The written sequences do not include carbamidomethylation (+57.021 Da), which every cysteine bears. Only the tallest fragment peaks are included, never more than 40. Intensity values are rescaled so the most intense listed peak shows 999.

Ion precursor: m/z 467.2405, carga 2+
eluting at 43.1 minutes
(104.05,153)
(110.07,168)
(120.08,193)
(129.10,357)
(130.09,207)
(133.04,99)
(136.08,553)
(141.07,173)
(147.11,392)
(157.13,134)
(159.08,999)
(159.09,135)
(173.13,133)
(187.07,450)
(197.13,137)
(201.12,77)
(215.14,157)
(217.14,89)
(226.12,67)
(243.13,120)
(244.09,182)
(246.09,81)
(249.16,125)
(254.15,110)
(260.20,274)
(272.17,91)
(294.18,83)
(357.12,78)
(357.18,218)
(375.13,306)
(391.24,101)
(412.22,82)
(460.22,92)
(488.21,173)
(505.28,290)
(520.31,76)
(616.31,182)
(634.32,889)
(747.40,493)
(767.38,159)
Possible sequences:
1. DAIENMIK (prob. 0.99)
Mods: none; Monoisotopic mass: 932.4637 Da; Intensity explained: 69%; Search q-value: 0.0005; Protein match: Stress-70 protein, mitochondrial-like (LOC116296580, A0A6P8HYV7); Residues: 496-503; Precursor neutral mass: 932.466 Da
Assignments:
(104.05,153) "Imm-M"
(110.07,168) "?"
(120.08,193) "?"
(129.10,357) "y1-18"
(130.09,207) "y1-17"
(133.04,99) "?"
(136.08,553) "?"
(141.07,173) "?"
(147.11,392) "y1"
(157.13,134) "?"
(159.08,999) "a2"
(159.09,135) "?"
(173.13,133) "?"
(187.07,450) "b2"
(197.13,137) "?"
(201.12,77) "?"
(215.14,157) "int(IE-28)"
(217.14,89) "?"
(226.12,67) "?"
(243.13,120) "int(IE)"
(244.09,182) "int(EN)"
(246.09,81) "int(NM)"
(249.16,125) "?"
(254.15,110) "?"
(260.20,274) "y2"
(272.17,91) "?"
(294.18,83) "?"
(357.12,78) "int(ENM-18)"
(357.18,218) "int(IEN)"
(375.13,306) "int(ENM)"
(391.24,101) "y3"
(412.22,82) "?"
(460.22,92) "?"
(488.21,173) "int(IENM)"
(505.28,290) "y4"
(520.31,76) "?"
(616.31,182) "y5-18"
(634.32,889) "y5"
(747.40,493) "y6"
(767.38,159) "?"

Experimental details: The sample was sourced from Actinia fragacea. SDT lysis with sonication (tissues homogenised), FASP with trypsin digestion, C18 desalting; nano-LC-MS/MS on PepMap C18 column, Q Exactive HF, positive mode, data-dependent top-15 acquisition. Proteolysis: trypsin. Tandem mass spectra were obtained on Q Exactive HF.